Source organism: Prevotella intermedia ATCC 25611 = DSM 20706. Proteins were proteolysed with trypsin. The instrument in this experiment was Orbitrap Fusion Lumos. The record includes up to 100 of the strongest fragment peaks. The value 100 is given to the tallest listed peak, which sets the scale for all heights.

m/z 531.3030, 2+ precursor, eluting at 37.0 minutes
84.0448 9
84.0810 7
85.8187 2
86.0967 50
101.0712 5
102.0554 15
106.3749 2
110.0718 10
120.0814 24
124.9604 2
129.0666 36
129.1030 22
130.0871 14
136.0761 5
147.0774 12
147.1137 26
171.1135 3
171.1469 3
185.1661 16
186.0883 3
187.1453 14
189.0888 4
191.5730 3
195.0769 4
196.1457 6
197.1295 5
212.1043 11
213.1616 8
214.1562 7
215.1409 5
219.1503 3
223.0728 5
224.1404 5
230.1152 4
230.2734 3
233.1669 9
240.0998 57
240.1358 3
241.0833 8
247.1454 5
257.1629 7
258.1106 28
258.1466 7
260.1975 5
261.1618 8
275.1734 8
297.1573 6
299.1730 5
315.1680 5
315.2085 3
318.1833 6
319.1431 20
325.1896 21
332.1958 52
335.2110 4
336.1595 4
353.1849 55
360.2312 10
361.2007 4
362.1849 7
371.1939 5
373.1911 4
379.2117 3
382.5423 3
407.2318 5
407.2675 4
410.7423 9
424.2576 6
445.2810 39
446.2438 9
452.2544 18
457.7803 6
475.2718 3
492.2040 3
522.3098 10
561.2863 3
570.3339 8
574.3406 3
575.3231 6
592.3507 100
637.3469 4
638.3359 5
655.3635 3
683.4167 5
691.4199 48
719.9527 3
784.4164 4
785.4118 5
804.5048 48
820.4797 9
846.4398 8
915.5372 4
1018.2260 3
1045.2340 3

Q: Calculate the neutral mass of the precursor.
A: 1060.591 Da, calculated as (m/z − 1.00728) × 2.

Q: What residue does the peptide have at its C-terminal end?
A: Lysine, K.

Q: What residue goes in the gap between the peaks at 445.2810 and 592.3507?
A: Difference 147.0697, in line with phenylalanine (F) (residue mass 147.0684).

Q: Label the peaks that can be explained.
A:
- Imm-E-H2O, 84.0448
- Imm-K-NH3, 84.0810
- Imm-L/I, 86.0967
- Imm-Q, 101.0712
- a1, 102.0554
- Imm-F, 120.0814
- y1-H2O, 129.1030
- y1-NH3, 130.0871
- y1, 147.1137
- int(LG), 171.1135
- int(LV-CO), 185.1661
- int(GQ), 186.0883
- int(LV), 213.1616
- int(VF-CO), 219.1503
- a2, 230.1152
- int(FL-CO), 233.1669
- b2-H2O, 240.0998
- b2-NH3, 241.0833
- int(VF), 247.1454
- y2-H2O, 257.1629
- b2, 258.1106
- y2-NH3, 258.1466
- int(FL), 261.1618
- y2, 275.1734
- int(LGQ), 299.1730
- y3-NH3, 315.1680
- int(FLG), 318.1833
- y3, 332.1958
- b3-H2O, 353.1849
- int(LVF), 360.2312
- b3, 371.1939
- y4, 445.2810
- int(FLGQ), 446.2438
- b4-H2O, 452.2544
- y5-NH3, 575.3231
- y5, 592.3507
- y6, 691.4199
- y7, 804.5048
- y8-NH3, 915.5372

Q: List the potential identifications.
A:
1. EQLVFLGQK, probability 0.99

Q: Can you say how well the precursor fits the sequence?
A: The m/z should be 531.3031 in theory, so the error is -0.2 ppm.